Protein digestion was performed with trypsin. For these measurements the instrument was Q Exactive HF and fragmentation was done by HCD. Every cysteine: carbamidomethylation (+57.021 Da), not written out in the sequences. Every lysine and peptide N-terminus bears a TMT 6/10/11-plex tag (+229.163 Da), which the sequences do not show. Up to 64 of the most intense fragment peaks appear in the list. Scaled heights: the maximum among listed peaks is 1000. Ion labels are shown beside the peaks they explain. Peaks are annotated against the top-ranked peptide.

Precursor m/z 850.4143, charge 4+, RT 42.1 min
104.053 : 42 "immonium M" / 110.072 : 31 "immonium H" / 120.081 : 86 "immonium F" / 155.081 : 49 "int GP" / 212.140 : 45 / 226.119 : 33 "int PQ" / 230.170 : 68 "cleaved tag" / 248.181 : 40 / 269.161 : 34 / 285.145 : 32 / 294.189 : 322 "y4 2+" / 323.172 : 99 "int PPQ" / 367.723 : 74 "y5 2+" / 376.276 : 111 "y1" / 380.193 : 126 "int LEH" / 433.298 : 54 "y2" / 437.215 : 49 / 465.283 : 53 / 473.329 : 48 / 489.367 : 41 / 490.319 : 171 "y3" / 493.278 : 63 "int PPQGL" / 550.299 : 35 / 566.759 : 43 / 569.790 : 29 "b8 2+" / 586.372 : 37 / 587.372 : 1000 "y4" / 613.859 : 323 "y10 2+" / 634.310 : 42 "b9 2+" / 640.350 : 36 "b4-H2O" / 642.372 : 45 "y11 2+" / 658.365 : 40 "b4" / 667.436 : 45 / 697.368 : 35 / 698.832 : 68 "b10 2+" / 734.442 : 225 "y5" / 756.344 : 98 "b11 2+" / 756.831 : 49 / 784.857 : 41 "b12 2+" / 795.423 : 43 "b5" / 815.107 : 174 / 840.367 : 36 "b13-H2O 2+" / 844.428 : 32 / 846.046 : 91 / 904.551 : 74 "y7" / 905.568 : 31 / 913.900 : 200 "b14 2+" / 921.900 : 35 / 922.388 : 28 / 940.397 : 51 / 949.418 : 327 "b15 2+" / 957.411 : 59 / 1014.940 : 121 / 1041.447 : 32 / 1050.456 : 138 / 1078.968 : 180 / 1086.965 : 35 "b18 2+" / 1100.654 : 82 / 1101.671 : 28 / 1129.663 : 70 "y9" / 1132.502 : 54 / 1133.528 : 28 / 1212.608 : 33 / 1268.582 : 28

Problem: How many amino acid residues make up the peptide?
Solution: 28 residues.

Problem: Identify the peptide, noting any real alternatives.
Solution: GELEHSQQEEDGEEAM[Oxidation]AGPPQGLFPGGK 0.99

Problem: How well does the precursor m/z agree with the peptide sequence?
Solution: The calculated m/z equals 850.4107; accordingly, the error equals +4.2 ppm.

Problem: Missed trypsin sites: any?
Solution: There are none.

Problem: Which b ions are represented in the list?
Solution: b4, b5, b8, b9, b10, b11, b12, b14, b15 and b18.